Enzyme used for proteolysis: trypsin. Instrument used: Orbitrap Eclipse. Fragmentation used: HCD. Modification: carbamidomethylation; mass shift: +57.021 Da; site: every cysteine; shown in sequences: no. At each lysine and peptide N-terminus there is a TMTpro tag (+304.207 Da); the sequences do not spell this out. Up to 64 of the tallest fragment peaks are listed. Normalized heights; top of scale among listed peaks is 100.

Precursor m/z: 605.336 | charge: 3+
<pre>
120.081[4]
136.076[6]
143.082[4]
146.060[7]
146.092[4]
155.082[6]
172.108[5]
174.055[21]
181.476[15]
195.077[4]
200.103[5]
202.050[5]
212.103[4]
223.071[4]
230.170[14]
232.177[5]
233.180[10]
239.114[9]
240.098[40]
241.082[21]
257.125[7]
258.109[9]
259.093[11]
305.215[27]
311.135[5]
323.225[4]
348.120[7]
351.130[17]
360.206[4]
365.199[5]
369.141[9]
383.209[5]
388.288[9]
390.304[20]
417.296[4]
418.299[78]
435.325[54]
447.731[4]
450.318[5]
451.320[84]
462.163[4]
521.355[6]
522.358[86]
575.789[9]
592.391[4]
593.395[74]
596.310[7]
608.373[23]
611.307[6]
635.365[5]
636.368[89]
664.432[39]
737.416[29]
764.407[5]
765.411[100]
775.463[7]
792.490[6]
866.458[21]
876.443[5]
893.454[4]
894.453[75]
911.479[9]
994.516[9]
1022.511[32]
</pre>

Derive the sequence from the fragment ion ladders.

Neutral mass 1812.986 Da (precursor m/z 605.336, 3+).

Stepping through the y ions from the C-terminus, beginning from water plus a proton (19.018):
y1 451.320: +432.302 = K(+304.21)
y2 522.358: +71.038 = A
y3 593.395: +71.037 = A
y4 664.432: +71.037 = A
y5 792.490: +128.058 = Q
Between the last y ion and the whole peptide (MH+): 1021.50 = an unassigned stretch

Stepping through the b ions from the N-terminus, beginning from a proton (1.007):
b1 418.299: +417.292 = L/I with the terminal +304.21
b 636.368: +218.069 = maybe A + M(+15.99), or M + S; order not shown
b 765.411: +129.043 = E
b 894.453: +129.042 = E
b 1022.511: +128.058 = Q

From these steps alone: L<gap 218.069>EEQQAAAK. Mass does not tell L from I, so L stands for either.

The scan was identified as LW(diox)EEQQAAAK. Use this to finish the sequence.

W(diox) weighs 218.069, for the gap of 218.069.
Calculated mass 1812.987 Da; observed 1812.986 Da.

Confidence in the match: 90%
Annotated peaks:
143.082: AA internal
172.108: QA-CO internal
200.103: QA internal
240.098: EQ-H2O internal
241.082: EE-H2O internal
257.125: QQ internal
258.109: EQ internal
259.093: EE internal
305.215: cleaved tag
348.120: W(diox)E internal
390.304: a1
418.299: b1
451.320: y1
522.358: y2
593.395: y3
608.373: a2
636.368: b2
664.432: y4
737.416: a3
765.411: b3
775.463: y5-NH3
792.490: y5
866.458: a4
876.443: b4-H2O
894.453: b4
994.516: a5
1022.511: b5